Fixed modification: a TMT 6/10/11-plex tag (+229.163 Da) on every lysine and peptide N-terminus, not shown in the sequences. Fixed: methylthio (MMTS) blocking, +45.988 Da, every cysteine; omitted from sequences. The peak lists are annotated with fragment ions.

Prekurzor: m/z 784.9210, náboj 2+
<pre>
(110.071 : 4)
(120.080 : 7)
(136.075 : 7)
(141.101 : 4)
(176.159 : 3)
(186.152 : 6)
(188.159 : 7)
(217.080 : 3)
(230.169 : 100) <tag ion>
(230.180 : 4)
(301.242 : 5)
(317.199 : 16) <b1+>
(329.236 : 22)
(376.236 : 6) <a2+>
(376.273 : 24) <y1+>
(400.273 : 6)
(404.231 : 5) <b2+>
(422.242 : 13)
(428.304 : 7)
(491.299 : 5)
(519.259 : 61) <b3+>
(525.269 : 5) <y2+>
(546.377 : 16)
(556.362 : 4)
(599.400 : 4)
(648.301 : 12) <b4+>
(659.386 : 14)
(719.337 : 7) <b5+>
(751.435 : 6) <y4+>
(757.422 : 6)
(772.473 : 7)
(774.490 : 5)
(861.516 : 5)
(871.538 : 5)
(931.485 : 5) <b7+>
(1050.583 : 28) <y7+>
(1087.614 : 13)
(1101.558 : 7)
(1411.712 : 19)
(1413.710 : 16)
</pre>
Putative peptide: SSDEAVILCK (0.99)
Elemental formula: C61[13C]8H119N13[15N]2O21S2
Calculated monoisotopic mass: 1567.8355 Da
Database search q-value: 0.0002
Measured neutral mass: 1567.827 Da
Residues the ladder does not order: none

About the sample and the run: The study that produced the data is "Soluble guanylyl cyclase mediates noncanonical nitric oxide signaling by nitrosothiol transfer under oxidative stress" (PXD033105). The study's record names Mus musculus and Rattus norvegicus. Digest: trypsin. The measurements were made on Q Exactive HF.